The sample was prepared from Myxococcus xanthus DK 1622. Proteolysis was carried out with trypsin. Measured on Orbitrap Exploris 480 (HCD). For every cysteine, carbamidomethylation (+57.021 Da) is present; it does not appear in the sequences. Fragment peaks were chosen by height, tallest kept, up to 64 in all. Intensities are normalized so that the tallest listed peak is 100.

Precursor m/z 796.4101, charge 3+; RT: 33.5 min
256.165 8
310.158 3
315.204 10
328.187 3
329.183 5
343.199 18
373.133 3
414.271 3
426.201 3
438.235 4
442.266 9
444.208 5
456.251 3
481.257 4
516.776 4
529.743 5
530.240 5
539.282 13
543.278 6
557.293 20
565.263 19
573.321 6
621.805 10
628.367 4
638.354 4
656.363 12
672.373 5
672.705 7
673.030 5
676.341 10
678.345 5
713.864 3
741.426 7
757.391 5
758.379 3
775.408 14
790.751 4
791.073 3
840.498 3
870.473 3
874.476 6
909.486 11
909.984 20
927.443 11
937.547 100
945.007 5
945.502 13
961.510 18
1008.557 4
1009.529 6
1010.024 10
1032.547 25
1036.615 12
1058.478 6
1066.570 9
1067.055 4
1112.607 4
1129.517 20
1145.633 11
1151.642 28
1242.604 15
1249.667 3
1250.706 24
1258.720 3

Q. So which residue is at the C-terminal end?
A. K, that is, lysine.

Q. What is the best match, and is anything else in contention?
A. GAEDPKLSEMALLASVVHTYQK
Conf.: 99%

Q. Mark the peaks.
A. 1032.547: y9, 1129.517: b11, 565.263: b11(2+), 961.510: y8, 1242.604: b12, 775.408: y6, 539.282: y4, 927.443: b9, 1145.633: y10, 621.805: b12(2+), 676.341: y5, 874.476: y7, 573.321: y10(2+), 1058.478: b10, 678.345: b13(2+), 757.391: b15(2+), 529.743: b10(2+), 516.776: y9(2+), 481.257: y8(2+), 438.235: y3, 373.133: b4, 713.864: b14(2+), 758.379: y6-NH3, 1258.720: y11

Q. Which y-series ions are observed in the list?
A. y3, y4, y5, y6, y7, y8, y9, y10 and y11.